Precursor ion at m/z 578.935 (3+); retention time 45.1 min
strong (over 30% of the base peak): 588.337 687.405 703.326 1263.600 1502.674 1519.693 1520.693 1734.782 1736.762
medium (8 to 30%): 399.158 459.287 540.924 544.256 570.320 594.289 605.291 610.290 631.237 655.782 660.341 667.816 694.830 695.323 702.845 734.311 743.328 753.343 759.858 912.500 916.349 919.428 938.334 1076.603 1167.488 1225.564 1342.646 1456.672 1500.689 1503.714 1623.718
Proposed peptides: not identified

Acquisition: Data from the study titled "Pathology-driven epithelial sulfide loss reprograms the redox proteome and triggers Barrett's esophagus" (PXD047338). Organism: Homo sapiens. Sample details: material: esophageal biopsy. Enzymatic digestion was performed using trypsin. The data come from timsTOF Pro 2.